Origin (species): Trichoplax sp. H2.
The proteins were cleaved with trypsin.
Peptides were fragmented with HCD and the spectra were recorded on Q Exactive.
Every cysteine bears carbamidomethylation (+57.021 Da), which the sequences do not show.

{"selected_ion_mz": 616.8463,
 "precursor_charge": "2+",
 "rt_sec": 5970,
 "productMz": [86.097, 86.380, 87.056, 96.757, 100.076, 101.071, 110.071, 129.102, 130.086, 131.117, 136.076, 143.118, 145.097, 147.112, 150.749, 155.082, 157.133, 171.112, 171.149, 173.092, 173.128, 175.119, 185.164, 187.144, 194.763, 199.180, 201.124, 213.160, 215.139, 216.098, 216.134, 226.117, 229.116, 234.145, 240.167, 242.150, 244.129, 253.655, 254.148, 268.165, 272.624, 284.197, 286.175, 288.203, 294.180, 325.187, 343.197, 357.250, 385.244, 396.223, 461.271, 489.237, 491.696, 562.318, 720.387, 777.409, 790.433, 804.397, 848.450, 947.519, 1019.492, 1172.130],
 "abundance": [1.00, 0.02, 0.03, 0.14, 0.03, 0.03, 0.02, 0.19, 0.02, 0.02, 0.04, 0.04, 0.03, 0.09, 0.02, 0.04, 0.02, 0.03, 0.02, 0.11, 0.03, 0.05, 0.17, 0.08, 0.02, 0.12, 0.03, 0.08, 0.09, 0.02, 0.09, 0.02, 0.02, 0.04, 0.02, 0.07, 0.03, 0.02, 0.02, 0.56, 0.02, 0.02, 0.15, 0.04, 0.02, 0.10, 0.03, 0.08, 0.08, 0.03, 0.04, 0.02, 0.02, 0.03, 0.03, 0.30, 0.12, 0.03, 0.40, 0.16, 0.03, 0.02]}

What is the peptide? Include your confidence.
ATIVAGSATNLSK
Chance of being right: 0.99

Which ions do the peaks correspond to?
86.097: Imm-L/I
268.165: b3-H2O
848.450: y9
777.409: y8
129.102: y1-H2O
185.164: int IV-CO
947.519: y10
286.175: b3
173.092: b2
216.134: y2-H2O
215.139: int TI
147.112: y1
213.160: int IV
187.144: int TI-CO
357.250: a4
385.244: b4
234.145: y2
461.271: y4
155.082: b2-H2O
143.118: int VA-CO
145.097: a2
720.387: y7
173.128: int LS-CO
562.318: y5
201.124: int LS
87.056: Imm-N
171.112: int VA
216.098: int TN
130.086: y1-NH3
284.197: int IVA

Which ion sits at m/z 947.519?
At m/z 947.519 the ion is y10, which denotes the last 10 residues (VAGSATNLSK), charge 1+.

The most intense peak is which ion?
For m/z 86.097, the assignment is Imm-L/I: the immonium ion of leucine or isoleucine.

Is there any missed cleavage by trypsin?
Count: 0.